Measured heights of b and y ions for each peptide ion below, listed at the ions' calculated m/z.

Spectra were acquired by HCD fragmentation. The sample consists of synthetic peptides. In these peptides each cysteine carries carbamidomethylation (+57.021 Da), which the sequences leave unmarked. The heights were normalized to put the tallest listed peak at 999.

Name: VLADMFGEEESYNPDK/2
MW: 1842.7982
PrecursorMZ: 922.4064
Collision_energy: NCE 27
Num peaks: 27
147.113 50 y1
213.160 480 b2
262.140 40 y2
284.197 90 b3
359.193 450 y3
399.224 240 b4
473.235 210 y4
530.264 110 b5
636.299 80 y5
657.778 50 y11++
677.333 100 b6
723.331 170 y6
734.354 30 b7
816.330 40 y14++
852.373 150 y7
863.397 40 b8
872.872 30 y15++
981.416 240 y8
992.439 20 b9
1110.459 160 y9
1121.482 30 b10
1167.480 999 y10
1314.548 719 y11
1445.589 220 y12
1485.620 20 b13
1560.616 260 y13
1631.653 360 y14

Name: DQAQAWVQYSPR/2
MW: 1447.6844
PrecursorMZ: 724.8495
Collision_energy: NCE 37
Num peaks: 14
175.119 180 y1
244.093 999 b2
272.172 280 y2
315.130 300 b3
359.204 260 y3
443.188 30 b4
514.226 90 b5
522.267 220 y4
650.326 460 y5
749.394 569 y6
935.473 749 y7
1006.510 779 y8
1134.569 320 y9
1205.606 360 y10

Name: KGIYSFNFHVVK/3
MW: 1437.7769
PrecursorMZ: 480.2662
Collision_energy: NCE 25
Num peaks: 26
147.113 599 y1
241.658 200 y4++
246.181 300 y2
299.208 100 b3
315.192 200 y5++
345.250 300 y3
372.214 200 y6++
445.748 200 y7++
462.271 200 b4
482.309 599 y4
489.264 200 y8++
547.775 699 b9++
549.303 599 b5
570.795 699 y9++
597.309 699 b10++
627.338 100 y10++
629.377 599 y5
646.843 500 b11++
655.848 999 y11++
696.372 399 b6
743.420 699 y6
810.414 200 b7
890.488 200 y7
957.483 200 b8
977.520 300 y8
1140.584 200 y9

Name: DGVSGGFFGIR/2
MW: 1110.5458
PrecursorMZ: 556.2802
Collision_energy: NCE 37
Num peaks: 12
173.056 130 b2
175.119 130 y1
272.124 110 b3
288.203 10 y2
345.224 80 y3
359.156 30 b4
492.293 110 y4
639.361 50 y5
696.383 130 y6
753.404 370 y7
840.436 999 y8
939.505 20 y9

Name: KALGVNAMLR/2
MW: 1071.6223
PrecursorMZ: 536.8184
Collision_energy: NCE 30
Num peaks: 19
175.119 181 y1
200.139 205 b2
288.203 48 y2
313.223 181 b3
370.245 36 b4
419.243 48 y3
437.252 48 y8++
469.313 84 b5
472.771 12 y9++
490.281 96 y4
583.356 12 b6
604.324 325 y5
654.393 12 b7
703.392 156 y6
760.413 819 y7
785.434 36 b8
873.497 975 y8
898.518 36 b9
944.535 999 y9

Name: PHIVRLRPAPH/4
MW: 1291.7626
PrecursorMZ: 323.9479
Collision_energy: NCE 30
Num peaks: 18
156.077 500 y1
211.113 20 y4++
235.119 340 b2
253.130 240 y2
291.524 20 b7+++
302.190 30 b5++
315.863 30 y8+++
345.706 20 y6++
347.554 190 b9+++
353.558 699 y9+++
379.905 10 b10+++
399.244 999 y10+++
421.219 50 y4
436.783 50 b7++
473.291 250 y8++
520.827 230 b9++
529.833 679 y9++
690.405 30 y6

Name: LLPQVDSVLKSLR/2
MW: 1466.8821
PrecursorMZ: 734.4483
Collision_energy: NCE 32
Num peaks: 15
175.119 20 y1
227.175 30 b2
375.235 40 y3
503.330 30 y4
508.809 20 y9++
572.838 50 y10++
616.414 40 y5
621.364 999 y11++
677.906 40 y12++
715.482 20 y6
802.515 70 y7
917.541 130 y8
1016.610 170 y9
1144.668 40 y10
1241.721 110 y11